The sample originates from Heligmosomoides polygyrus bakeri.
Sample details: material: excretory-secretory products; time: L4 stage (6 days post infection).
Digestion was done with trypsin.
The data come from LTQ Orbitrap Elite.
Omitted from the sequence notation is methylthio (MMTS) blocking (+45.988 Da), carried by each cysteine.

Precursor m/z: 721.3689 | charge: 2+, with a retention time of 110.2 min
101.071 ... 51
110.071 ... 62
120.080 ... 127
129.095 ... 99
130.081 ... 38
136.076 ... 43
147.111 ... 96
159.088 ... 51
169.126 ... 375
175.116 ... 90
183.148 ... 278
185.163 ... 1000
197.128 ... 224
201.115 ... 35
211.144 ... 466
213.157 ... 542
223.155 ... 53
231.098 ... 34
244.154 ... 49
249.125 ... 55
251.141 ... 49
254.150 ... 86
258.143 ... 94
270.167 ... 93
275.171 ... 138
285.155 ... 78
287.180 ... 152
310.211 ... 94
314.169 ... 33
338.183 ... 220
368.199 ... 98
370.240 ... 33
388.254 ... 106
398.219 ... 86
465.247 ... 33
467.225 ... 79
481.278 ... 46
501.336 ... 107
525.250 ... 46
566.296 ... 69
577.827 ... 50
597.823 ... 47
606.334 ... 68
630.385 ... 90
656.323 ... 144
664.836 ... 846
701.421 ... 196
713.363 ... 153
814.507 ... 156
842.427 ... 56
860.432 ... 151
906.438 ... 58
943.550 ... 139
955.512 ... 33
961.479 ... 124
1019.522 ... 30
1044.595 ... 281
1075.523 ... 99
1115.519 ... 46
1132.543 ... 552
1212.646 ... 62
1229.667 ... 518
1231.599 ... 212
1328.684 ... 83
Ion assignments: {"y11²⁺": 664.84, "y9": 1132.54, "b2": 211.14, "a2": 183.15, "internal PV": 197.13, "y2": 338.18, "y10": 1231.60, "y5": 713.36, "y6": 860.43, "y11-NH3²⁺": 656.32, "Imm-F": 120.08, "y7": 961.48, "y8": 1075.52, "b3": 310.21, "y1": 175.12, "internal PVG": 254.15, "y3": 467.23, "y4": 566.30, "y6-H2O": 842.43, "internal TF": 249.13, "y9-NH3": 1115.52, "b5": 481.28, "Imm-Y": 136.08}
Top candidate: LPVGNTFFVEYR
Chance of being right: 90%
PTMs: none; Molecular formula: C69H100N16O18; Error: -11.7 ppm; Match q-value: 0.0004; Precursor neutral mass: 1440.723 Da; Residues whose order the peaks leave open: none